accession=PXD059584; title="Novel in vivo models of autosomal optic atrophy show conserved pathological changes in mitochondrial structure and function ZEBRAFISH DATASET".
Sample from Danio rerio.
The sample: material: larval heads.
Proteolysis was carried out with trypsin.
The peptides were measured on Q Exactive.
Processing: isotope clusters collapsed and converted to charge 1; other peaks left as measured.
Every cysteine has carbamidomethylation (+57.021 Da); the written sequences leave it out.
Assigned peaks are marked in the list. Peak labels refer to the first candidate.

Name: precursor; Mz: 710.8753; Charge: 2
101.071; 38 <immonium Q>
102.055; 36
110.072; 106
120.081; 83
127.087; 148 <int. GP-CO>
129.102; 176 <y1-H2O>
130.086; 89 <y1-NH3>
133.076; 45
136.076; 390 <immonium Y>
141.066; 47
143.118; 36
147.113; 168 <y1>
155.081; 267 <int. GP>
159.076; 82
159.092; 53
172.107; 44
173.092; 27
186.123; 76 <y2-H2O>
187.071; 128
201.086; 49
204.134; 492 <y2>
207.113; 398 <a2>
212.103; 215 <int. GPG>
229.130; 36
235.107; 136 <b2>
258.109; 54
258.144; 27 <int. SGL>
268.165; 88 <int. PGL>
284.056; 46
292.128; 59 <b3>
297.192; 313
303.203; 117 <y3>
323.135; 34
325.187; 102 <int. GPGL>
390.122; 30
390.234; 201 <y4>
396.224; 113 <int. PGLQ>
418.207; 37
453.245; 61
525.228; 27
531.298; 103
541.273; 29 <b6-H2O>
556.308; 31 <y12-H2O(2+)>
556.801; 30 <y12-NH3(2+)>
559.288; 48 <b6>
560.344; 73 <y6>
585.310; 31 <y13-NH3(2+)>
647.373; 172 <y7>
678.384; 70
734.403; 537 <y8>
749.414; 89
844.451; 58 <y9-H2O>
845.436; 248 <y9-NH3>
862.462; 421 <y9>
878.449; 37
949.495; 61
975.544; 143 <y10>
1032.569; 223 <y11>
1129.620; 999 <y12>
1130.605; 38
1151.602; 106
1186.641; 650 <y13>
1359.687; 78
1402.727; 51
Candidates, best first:
1. AYGPGLQSSGLSVGK: firm, 99%
Formula: C62H101N17O21 | Calculated mass: 1419.7358 Da | Mass error: +0.2 ppm | Share of listed intensity explained: 78% | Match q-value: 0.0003 | Source protein: Filamin-A isoform X1 (flna, A0A8M3AYA1) | Protein positions: 681-695 | Observed mass: 1419.736 Da